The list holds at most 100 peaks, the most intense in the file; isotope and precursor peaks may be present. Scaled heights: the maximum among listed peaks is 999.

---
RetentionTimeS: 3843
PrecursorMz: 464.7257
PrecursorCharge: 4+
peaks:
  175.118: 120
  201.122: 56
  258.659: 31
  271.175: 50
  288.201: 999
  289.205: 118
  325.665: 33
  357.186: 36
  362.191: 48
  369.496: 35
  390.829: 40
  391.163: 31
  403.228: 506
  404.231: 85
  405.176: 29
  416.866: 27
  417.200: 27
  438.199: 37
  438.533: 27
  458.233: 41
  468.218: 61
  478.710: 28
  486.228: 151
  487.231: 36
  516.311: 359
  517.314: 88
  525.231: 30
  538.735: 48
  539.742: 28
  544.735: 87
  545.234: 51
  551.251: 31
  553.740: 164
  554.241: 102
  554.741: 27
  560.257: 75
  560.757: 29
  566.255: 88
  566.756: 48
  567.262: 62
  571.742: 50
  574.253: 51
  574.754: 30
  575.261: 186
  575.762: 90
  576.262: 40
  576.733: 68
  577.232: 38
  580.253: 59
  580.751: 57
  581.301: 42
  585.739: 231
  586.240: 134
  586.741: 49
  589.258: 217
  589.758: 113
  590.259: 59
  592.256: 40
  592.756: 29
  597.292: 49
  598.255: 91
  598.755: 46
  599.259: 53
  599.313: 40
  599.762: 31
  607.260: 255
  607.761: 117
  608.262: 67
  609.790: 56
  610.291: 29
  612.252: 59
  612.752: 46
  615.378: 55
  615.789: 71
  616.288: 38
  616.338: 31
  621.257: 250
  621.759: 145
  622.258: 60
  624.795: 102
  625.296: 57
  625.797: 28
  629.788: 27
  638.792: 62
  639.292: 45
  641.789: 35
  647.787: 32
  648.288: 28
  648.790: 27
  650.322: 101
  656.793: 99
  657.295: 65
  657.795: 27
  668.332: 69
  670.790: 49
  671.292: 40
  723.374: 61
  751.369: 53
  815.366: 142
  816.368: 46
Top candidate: none found
Neutral mass: 1854.874 Da

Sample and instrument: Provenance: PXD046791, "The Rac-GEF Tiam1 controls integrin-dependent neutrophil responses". The sample under study is from Mus musculus. Sample details: material: neutrophils; treatment: fMLP; bait GST-Rac1-G15A; extract: GST-Rac1-G15A pull-down, high-pH reversed-phase fractions. Cleaved with trypsin. Tandem mass spectra were obtained on Orbitrap Fusion Lumos by means of HCD fragmentation.